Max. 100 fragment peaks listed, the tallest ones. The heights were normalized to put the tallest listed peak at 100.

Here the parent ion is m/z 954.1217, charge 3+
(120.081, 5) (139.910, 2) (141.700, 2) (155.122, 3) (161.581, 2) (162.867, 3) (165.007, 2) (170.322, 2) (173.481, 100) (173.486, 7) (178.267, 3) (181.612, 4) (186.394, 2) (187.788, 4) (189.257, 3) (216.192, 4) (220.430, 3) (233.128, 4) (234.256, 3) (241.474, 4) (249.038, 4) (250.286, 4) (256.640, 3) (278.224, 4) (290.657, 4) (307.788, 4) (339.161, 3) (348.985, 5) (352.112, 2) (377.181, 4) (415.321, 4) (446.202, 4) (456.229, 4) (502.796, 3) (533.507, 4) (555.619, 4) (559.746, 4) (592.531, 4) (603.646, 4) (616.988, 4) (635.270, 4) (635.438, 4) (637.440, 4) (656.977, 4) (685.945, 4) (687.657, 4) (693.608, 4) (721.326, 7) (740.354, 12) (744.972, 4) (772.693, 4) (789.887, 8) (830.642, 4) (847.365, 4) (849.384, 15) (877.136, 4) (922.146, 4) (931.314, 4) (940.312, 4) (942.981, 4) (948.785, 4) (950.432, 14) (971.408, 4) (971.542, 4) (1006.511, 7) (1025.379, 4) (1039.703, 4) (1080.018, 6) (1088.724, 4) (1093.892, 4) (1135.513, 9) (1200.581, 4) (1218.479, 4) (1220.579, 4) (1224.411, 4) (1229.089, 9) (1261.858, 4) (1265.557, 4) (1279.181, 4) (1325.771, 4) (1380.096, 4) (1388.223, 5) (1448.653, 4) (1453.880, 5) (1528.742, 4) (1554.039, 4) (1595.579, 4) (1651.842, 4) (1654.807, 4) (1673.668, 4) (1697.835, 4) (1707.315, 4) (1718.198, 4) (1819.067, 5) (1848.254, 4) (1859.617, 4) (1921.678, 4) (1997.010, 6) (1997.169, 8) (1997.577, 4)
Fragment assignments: {"imm F": 120.081, "y11-17(2+)": 559.746, "y6": 721.326, "b13(2+)": 740.354, "b14(2+)": 789.887, "y8": 849.384, "y9": 950.432, "b9": 1006.511, "y11": 1135.513, "b11-18": 1200.581, "y12-17": 1265.557}
Candidates: {"SGPYGQIFRPDNFVFGQTGAGNNW(+31.99)AK": "30%"}
Observed mass: 2859.343 Da

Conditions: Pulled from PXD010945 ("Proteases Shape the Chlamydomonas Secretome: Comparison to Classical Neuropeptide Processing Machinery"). organism=Chlamydomonas reinhardtii. Soluble secretome of mating Chlamydomonas reinhardtii gametes (plus and minus mixed) was analysed to find proteases and cleaved extracellular matrix proteins such as pherophorins. Proteins were fractionated by SDS-PAGE gel slices and identified by LC-MS/MS. Runs are replicate secretome preparations without a comparison between conditions. Conditions of this sample: material: soluble secretome of mating gametes; extract: SDS-PAGE gel slice, tryptic digest. Protease: trypsin. Fragmentation: HCD; instrument: Orbitrap Fusion.